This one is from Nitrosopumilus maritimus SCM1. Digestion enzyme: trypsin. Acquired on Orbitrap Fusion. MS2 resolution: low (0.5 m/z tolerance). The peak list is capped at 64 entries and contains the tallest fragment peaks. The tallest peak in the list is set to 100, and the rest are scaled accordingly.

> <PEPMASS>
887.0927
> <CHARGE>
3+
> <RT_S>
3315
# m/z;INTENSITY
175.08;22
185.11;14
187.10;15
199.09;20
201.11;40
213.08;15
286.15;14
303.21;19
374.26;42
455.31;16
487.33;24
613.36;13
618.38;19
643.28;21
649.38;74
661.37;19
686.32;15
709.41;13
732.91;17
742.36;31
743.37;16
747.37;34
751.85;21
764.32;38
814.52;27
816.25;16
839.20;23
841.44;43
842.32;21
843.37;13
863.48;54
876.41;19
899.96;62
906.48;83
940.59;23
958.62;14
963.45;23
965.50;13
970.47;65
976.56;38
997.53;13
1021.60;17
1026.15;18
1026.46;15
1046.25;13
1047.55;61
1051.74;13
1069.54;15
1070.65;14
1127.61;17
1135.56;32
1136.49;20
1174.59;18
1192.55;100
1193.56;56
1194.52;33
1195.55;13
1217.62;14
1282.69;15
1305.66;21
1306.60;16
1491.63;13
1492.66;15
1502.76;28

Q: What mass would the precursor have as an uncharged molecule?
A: From (m/z − 1.00728) × 3 we get 2658.256 Da.

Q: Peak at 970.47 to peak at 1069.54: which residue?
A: The gap is 99.07, which matches valine (V), residue mass 99.07.

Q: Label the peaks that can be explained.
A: 175.08 y1; 201.11 a2; 286.15 y2-17; 303.21 y2; 374.26 y3; 487.33 y4; 613.36 b12^2; 618.38 y5; 747.37 y6; 876.41 y7; 963.45 y8; 970.47 b9; 1021.60 b20^2; 1069.54 b10; 1135.56 y10; 1136.49 y10 13C; 1174.59 y11-18; 1192.55 y11; 1193.56 y11 13C; 1305.66 y12; 1306.60 y12 13C; 1491.63 y14; 1492.66 y14 13C

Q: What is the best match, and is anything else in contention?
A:
1) DIPDLEGMVVVGEIGGDSEEMLAQR - near certain